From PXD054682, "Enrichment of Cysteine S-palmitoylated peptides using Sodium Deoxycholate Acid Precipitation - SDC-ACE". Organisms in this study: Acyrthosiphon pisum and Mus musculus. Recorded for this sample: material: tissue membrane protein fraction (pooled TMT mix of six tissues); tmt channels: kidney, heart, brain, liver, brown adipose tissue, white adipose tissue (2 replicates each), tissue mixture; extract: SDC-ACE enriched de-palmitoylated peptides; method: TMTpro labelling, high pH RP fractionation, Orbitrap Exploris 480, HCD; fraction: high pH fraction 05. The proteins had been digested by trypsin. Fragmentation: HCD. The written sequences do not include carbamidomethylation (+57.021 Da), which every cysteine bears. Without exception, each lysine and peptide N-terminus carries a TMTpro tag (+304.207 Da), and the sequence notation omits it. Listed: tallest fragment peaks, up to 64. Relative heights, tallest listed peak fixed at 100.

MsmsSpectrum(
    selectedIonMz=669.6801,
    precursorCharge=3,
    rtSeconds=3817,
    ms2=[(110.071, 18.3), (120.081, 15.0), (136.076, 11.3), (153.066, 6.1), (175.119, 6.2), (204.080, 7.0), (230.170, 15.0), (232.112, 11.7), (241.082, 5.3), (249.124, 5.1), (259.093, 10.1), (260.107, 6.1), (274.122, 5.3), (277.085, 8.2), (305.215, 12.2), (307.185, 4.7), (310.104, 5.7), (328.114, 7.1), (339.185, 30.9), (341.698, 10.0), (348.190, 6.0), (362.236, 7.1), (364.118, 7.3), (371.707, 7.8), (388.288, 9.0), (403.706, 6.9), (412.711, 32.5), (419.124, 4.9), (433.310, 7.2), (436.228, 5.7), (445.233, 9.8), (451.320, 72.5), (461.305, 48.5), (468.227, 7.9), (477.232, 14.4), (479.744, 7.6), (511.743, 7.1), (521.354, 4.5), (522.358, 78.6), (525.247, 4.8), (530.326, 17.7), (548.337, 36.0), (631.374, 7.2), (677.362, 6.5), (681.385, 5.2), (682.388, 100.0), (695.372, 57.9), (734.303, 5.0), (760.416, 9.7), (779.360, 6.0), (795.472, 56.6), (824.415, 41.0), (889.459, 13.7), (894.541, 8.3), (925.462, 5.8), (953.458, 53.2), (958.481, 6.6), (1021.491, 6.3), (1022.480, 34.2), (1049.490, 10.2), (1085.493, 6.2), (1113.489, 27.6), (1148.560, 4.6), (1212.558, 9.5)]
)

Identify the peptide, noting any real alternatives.
GVSM[Oxidation]EECVLCAK, probability 99%

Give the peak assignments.
232.11 -> int CV-CO, 241.08 -> int EE-H2O, 259.09 -> int EE, 260.11 -> int CV, 274.12 -> int LC, 277.09 -> int M[Oxidation]E, 305.22 -> whole tag, 341.70 -> y(3)²⁺, 362.24 -> b(1), 364.12 -> int SM[Oxidation]E, 419.12 -> int EEC, 433.31 -> a(2), 451.32 -> y(1), 461.31 -> b(2), 522.36 -> y(2), 530.33 -> b(3)-H2O, 548.34 -> b(3), 631.37 -> b(4)-CH4SO, 677.36 -> b(4)-H2O, 682.39 -> y(3), 695.37 -> b(4), 760.42 -> b(5)-CH4SO, 795.47 -> y(4), 824.42 -> b(5), 889.46 -> b(6)-CH4SO, 894.54 -> y(5), 925.46 -> a(6), 953.46 -> b(6), 1049.49 -> b(7)-CH4SO, 1085.49 -> a(7), 1113.49 -> b(7), 1148.56 -> b(8)-CH4SO, 1212.56 -> b(8)

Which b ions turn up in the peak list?
b1, b2, b3, b4, b5, b6, b7 and b8.

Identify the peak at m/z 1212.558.
The peak at m/z 1212.558 is b(8): the first 8 residues (GVSMEECV), charge 1+.

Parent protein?
Formimidoyltransferase-cyclodeaminase (Ftcd, Q91XD4, Mus musculus), residues 98 to 109.

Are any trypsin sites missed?
No missed sites.